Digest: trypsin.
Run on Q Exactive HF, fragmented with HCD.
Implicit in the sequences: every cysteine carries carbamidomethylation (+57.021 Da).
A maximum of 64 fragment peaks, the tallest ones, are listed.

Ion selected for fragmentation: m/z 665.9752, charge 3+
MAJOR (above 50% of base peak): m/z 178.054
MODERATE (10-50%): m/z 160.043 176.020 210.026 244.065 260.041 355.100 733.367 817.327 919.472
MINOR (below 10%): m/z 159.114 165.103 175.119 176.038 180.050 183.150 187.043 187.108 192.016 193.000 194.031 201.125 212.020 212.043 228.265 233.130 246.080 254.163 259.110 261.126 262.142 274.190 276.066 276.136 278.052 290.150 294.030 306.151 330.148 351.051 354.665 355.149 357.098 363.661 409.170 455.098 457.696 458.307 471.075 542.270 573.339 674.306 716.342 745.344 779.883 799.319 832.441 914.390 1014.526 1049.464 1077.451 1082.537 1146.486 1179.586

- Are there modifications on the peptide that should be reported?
  No, none to report.

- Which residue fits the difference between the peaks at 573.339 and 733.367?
  Subtraction gives 160.028, which matches the residue mass of cysteine (C) with carbamidomethylation (160.031).

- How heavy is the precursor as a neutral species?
  Applying (m/z − 1.00728) × 3 yields 1994.904 Da.

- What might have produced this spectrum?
  RPSSNCDPYSVCDALVR (0.99)

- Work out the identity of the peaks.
  - 175.119: y1
- 254.163: b2
- 274.190: y2
- 409.170: b7^2
- 457.696: b8^2
- 458.307: y4
- 542.270: b5
- 573.339: y5
- 716.342: y6-NH3
- 733.367: y6
- 799.319: b7-H2O
- 817.327: b7
- 832.441: y7
- 914.390: b8
- 919.472: y8
- 1077.451: b9
- 1082.537: y9
- 1146.486: b10-H2O
- 1179.586: y10

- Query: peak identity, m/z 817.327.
  m/z 817.327 is b7: the first 7 residues (RPSSNCD), charge 1+.

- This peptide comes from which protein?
  glutamine synthetase (LOC112464518, A0A6J1R3D1, Temnothorax curvispinosus), residues 380 to 396; number of other genes with the same peptide: 3.